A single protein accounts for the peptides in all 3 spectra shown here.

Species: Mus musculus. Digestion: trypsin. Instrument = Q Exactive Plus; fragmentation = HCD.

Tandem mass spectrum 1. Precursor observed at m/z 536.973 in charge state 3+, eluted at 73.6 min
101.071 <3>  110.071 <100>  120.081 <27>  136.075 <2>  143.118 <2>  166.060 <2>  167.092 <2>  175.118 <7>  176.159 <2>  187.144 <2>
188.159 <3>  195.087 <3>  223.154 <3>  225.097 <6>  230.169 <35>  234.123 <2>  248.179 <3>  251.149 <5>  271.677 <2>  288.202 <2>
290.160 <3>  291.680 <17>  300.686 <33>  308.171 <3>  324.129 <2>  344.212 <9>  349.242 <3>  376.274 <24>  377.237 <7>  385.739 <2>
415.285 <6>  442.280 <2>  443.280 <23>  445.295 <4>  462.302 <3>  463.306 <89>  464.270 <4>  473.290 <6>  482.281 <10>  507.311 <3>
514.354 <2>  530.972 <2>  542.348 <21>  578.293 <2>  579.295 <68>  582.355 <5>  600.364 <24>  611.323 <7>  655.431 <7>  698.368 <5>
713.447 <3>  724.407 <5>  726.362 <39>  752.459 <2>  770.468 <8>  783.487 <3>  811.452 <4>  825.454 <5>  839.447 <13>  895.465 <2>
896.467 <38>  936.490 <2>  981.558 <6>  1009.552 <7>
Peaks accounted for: 376.274 [y(1)], 463.306 [y(2)], 600.364 [y(3)], 300.686 [y(3)²⁺], 713.447 [y(4)], 770.468 [y(5)], 385.739 [y(5)²⁺], 442.280 [y(6)²⁺], 344.212 [y(7)³⁺], 377.237 [b(1)], 464.270 [b(2)], 579.295 [b(3)], 726.362 [b(4)], 839.447 [b(5)], 896.467 [b(6)], 1009.552 [b(7)], 445.295 [y(2)-H2O], 223.154 [y(2)-H2O²⁺], 582.355 [y(3)-H2O], 291.680 [y(3)-H2O²⁺], 752.459 [y(5)-H2O], 349.242 [a(1)], 698.368 [a(4)], 811.452 [a(5)], 981.558 [a(7)], 530.972 [precursor-H2O³⁺], 225.097 [int(HS)], 251.149 [int(LH)], 308.171 [int(GLH)], 110.071 [imm H], 120.081 [imm F], 230.169 [intact tag]
Assignment: [TMT6plex]-FSDFLGLHSK[TMT6plex]
P(correct): 99%
Not ruled out: none

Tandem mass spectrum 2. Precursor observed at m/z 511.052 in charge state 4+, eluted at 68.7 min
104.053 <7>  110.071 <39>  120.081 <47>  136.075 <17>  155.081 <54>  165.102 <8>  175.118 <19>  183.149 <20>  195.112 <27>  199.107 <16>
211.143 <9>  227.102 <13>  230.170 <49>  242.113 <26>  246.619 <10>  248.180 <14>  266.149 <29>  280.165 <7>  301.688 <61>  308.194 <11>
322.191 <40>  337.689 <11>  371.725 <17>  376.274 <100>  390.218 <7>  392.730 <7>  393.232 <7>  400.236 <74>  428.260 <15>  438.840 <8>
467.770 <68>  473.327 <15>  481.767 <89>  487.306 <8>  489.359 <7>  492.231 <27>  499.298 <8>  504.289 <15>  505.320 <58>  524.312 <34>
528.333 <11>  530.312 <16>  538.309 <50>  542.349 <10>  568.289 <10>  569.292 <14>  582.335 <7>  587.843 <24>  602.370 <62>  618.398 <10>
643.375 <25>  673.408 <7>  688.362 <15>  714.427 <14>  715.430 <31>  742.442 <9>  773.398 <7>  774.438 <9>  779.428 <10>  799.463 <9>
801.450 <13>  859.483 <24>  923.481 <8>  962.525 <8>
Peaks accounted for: 376.274 [y(1)], 505.320 [y(2)], 602.370 [y(3)], 301.688 [y(3)²⁺], 673.408 [y(4)], 393.232 [b(1)], 643.375 [b(3)], 322.191 [b(3)²⁺], 742.442 [b(4)], 371.725 [b(4)²⁺], 799.463 [b(5)], 400.236 [b(5)²⁺], 962.525 [b(6)], 481.767 [b(6)²⁺], 538.309 [b(7)²⁺], 587.843 [b(8)²⁺], 487.306 [y(2)-H2O], 195.112 [int(PP)], 199.107 [int(PE-CO)], 227.102 [int(PE)], 266.149 [int(PPA)], 110.071 [imm H], 136.075 [imm Y], 230.170 [intact tag]
Assignment: [TMT6plex]-YLHVGYIVPPAPEK[TMT6plex]
P(correct): 99%
Not ruled out: none

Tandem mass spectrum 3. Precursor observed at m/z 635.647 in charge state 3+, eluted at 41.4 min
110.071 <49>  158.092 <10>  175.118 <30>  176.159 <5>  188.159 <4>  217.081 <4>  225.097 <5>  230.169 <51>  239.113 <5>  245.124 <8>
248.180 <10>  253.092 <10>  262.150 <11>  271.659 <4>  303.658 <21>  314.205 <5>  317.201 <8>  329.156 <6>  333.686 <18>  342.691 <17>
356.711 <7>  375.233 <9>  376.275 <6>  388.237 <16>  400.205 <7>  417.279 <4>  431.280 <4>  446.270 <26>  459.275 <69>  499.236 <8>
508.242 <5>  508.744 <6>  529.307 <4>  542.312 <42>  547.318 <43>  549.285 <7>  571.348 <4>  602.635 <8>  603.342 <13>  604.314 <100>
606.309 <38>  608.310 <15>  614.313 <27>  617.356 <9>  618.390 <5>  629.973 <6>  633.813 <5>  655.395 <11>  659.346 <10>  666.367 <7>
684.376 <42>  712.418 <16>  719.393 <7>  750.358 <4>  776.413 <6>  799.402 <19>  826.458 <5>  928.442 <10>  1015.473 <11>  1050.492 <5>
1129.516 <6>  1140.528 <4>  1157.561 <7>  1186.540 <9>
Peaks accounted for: 175.118 [y(1)], 262.150 [y(2)], 375.233 [y(3)], 446.270 [y(4)], 547.318 [y(5)], 684.376 [y(6)], 342.691 [y(6)²⁺], 799.402 [y(7)], 400.205 [y(7)²⁺], 928.442 [y(8)], 1015.473 [y(9)], 508.242 [y(9)²⁺], 1129.516 [y(10)], 1186.540 [y(11)], 317.201 [b(1)], 388.237 [b(2)], 459.275 [b(3)], 606.309 [b(4)], 719.393 [b(5)], 776.413 [b(6)], 158.092 [y(1)-NH3], 245.124 [y(2)-NH3], 529.307 [y(5)-H2O], 666.367 [y(6)-H2O], 333.686 [y(6)-H2O²⁺], 499.236 [y(9)-H2O²⁺], 542.312 [b(4)-CH4SO], 655.395 [b(5)-CH4SO], 712.418 [b(6)-CH4SO], 826.458 [b(7)-CH4SO], 1157.561 [b(10)-CH4SO], 431.280 [a(3)], 614.313 [precursor-CH4SO³⁺], 629.973 [precursor-NH3³⁺], 217.081 [int(SE)], 225.097 [int(DH-CO)], 239.113 [int(HT)], 253.092 [int(DH)], 110.071 [imm H], 230.169 [intact tag]
Assignment: [TMT6plex]-SAAM[Oxidation]LGNSEDHTALSR
P(correct): 99%
Not ruled out: none

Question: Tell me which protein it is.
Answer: Sorting nexin-2 (Snx2, Q9CWK8).

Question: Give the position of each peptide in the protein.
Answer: FSDFLGLHSK (184-193), YLHVGYIVPPAPEK (198-211), SAAMLGNSEDHTALSR (347-362).

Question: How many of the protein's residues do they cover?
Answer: Coverage = 40/519 residues = 8%.